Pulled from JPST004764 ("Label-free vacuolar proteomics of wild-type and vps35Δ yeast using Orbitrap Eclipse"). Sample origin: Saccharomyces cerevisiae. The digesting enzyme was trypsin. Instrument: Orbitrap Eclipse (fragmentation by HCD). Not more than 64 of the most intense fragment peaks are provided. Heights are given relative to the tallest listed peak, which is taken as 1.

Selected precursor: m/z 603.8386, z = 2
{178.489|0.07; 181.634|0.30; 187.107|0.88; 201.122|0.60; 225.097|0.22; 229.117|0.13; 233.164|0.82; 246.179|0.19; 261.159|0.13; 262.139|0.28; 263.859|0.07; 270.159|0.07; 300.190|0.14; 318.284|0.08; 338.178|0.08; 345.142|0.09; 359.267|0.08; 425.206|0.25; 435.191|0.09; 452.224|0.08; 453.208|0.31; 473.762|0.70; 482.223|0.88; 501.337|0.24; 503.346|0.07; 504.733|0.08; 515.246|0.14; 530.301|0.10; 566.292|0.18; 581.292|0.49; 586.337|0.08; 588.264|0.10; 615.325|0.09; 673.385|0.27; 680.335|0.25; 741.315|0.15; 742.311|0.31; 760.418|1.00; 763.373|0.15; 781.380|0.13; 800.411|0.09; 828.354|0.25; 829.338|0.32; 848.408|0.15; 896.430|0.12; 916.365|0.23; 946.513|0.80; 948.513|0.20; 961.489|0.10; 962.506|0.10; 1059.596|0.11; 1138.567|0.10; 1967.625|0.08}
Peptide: FLK[+58.0055]SGDAALVK [0.75]
Assigned peaks: 233.16 -> a2+, 246.18 -> y2+, 261.16 -> b2+, 359.27 -> y3+, 473.76 -> y9++, 501.34 -> y5+, 530.30 -> y10++, 673.39 -> y7+, 760.42 -> y8+, 848.41 -> b8+, 946.51 -> y9+, 961.49 -> b9+, 1059.60 -> y10+